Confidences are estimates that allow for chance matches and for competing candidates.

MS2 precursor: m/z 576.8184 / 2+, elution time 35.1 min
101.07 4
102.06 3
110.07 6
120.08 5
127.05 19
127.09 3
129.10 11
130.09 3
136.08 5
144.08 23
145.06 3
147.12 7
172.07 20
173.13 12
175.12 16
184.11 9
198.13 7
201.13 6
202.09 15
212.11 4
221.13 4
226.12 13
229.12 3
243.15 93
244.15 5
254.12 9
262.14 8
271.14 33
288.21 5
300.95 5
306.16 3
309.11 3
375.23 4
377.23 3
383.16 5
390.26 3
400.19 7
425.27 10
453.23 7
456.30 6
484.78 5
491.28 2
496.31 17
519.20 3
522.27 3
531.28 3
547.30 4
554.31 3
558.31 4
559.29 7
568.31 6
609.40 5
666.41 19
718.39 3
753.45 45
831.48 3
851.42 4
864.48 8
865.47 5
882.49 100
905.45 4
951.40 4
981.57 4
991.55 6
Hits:
* (+57.02)-NVESGIAHIR - 0.80
* another sequence or form - 0.20
Precursor neutral mass: 1151.622 Da
Peaks accounted for: 882.49 = y8 | 243.15 = a2 | 753.45 = y7 | 271.14 = b2 | 144.08 = a1 | 172.07 = b1 | 127.05 = int SG-H2O | 666.41 = y6 | 496.31 = y4 | 175.12 = y1 | 425.27 = y3 | 254.12 = b2-NH3 | 864.48 = y8-H2O | 400.19 = b3 | 110.07 = imm(H) | 201.13 = int VE-CO | 568.31 = precursor-NH3(2+) | 288.21 = y2 | 383.16 = b3-NH3 | 865.47 = y8-NH3 | 609.40 = y5 | 244.15 = a2 M+1 | 981.57 = y9 | 145.06 = int SG | 102.06 = imm(E) | 229.12 = int VE | 377.23 = y7(2+) | 491.28 = y9(2+)

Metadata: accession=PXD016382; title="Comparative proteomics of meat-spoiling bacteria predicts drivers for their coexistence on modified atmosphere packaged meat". Recorded for this sample: material: bacterial cells; medium: meat simulation medium; time: exponential growth phase. Cleavage enzyme: trypsin. The measurements used Q Exactive HF-X as the mass spectrometer and HCD for fragmentation.